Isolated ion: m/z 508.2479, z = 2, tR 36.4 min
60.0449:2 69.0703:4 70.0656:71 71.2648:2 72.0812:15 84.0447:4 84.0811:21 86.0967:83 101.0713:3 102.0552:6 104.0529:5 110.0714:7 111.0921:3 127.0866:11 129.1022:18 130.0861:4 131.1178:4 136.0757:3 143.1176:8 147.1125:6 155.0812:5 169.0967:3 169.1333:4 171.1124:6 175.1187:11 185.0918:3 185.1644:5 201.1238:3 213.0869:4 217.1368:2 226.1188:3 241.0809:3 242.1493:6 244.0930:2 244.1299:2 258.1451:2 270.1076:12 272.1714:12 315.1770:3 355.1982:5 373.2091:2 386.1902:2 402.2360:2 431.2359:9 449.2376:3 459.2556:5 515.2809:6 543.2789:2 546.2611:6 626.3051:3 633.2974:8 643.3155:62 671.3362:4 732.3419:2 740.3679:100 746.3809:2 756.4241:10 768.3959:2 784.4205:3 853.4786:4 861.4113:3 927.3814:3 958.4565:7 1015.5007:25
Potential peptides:
* GPDIC(pam)GPGTK: 95%
Molecular formula: C42H70N12O15S
Calculated mass: 1014.4804 Da
Precursor mass error: +0.8 ppm
Intensity explained: 40%
Cleavages seen: 7 of 9
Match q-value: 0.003
Protein: Calreticulin (CALR, P27797)
Measured neutral mass: 1014.481 Da
Annotated peaks: y1 = 147.1125 | y4 = 402.2360 | y5 = 459.2556 | y6 = 633.2974 | y7 = 746.3809 | y8 = 861.4113 | y9 = 958.4565 | b2 = 155.0812 | b3 = 270.1076 | y1-H2O = 129.1022 | y1-NH3 = 130.0861 | a2 = 127.0866 | P immonium = 70.0656 | K-NH3 immonium = 84.0811 | L/I immonium = 86.0967

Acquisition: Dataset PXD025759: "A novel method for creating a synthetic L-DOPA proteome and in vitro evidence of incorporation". The sample material stems from Homo sapiens. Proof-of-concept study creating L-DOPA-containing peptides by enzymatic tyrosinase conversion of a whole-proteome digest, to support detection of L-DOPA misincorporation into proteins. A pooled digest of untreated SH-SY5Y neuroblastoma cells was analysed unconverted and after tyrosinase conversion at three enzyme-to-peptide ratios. Experimental condition: strain: SH-SY5Y; material: cell lysate tryptic digest (pooled, untreated cells); treatment: none (unconverted control digest); dose: none. Enzyme: trypsin. Analysis was carried out on Q Exactive.